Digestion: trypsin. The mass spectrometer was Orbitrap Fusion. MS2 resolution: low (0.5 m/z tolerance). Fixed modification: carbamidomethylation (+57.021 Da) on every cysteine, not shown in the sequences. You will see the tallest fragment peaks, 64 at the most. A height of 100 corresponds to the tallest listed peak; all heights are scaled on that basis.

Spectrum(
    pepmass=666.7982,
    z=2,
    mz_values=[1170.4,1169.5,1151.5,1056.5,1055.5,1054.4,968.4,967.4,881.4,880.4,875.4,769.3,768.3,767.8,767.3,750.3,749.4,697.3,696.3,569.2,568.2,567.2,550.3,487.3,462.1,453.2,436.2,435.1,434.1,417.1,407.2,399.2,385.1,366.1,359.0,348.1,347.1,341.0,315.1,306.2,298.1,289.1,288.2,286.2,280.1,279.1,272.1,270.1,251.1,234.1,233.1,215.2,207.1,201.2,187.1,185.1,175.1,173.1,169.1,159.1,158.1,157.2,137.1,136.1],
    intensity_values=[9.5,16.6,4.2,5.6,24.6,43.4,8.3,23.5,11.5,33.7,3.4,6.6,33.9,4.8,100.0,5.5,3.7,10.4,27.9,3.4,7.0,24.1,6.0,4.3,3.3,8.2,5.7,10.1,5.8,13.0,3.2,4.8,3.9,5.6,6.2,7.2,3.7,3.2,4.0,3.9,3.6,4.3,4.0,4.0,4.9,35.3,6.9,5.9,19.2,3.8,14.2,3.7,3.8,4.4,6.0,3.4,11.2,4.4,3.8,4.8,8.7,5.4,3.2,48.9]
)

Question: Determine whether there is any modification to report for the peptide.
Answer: No modifications to list.

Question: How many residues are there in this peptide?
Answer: The peptide is 11 residues long.

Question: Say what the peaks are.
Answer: y(1) at 175.1; y(2) at 306.2; y(4) at 567.2; y(5) at 696.3; y(6) at 767.3; y(7) at 880.4; y(8) at 967.4; y(9) at 1054.4; y(10) at 1169.5; b(2) at 279.1; b(3) at 366.1; y(1)-NH3 at 158.1; y(2)-H2O at 288.2; y(2)-NH3 at 289.1; y(4)-NH3 at 550.3; y(6)-NH3 at 750.3; y(10)-H2O at 1151.5; b(3)-H2O at 348.1; b(4)-H2O at 435.1; a(2) at 251.1; b(4) or y(3) at 453.2; y(4) M+1 at 568.2; y(5) M+1 at 697.3; y(7) M+1 at 881.4; y(8) M+1 at 968.4; y(9) M+1 at 1055.5; y(10) M+1 at 1170.4

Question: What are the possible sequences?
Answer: YDSSIAENFMR (prob. 99%)